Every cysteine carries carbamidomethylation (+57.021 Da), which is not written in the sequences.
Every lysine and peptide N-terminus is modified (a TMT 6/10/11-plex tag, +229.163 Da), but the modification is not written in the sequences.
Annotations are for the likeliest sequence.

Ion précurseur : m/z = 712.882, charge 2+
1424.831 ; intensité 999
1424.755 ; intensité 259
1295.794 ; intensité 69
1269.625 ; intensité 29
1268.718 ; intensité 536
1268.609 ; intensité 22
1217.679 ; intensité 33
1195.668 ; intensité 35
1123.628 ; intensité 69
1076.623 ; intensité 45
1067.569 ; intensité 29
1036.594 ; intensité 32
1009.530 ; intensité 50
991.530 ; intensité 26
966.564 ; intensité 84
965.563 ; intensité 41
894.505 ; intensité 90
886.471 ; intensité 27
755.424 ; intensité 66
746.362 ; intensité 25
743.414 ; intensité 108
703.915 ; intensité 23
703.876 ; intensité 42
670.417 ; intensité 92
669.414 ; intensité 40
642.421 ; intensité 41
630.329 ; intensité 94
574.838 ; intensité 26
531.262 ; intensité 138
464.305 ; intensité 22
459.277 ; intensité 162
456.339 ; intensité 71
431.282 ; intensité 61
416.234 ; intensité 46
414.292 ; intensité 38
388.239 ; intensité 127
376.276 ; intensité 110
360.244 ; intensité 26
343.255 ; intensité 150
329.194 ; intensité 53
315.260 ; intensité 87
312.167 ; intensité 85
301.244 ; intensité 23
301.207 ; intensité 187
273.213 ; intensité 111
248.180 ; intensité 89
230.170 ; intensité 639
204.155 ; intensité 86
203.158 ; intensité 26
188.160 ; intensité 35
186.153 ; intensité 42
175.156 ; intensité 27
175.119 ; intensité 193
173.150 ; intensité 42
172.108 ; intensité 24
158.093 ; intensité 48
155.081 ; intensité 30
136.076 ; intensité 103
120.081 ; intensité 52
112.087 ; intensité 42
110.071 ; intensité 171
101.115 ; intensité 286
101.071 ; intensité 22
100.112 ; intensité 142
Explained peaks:
| m/z | ion |
|---|---|
| 230.170 | tag ion |
| 1424.755 | p |
| 175.119 | y1 |
| 301.207 | b1 |
| 531.262 | b3 |
| 388.239 | a2 |
| 273.213 | a1 |
| 743.414 | b5 |
| 136.076 | immonium Y |
| 630.329 | b4 |
| 894.505 | y8 |
| 1009.530 | y9 |
| 158.093 | y1-NH3 |
| 416.234 | b2 |
| 703.876 | p-H2O²⁺ |
| 112.087 | immonium R-NH3 |
| 991.530 | y9-H2O |
Putative peptide: ADDVILSSGYR, probability 0.50; or ADDVIISSGYR, probability 0.50
The I/L forms fit the peaks equally well.

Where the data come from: Sample species: Homo sapiens. Conditions of this sample: material: esophageal biopsy; multiplexed: Barrett's esophagus, paired adjacent normal and non-Barrett's control biopsies. Digestion protease: trypsin. The instrument in this experiment was Q Exactive HF-X. Multiply charged fragments may be listed at their singly charged m/z, since the data were charge-deconvoluted.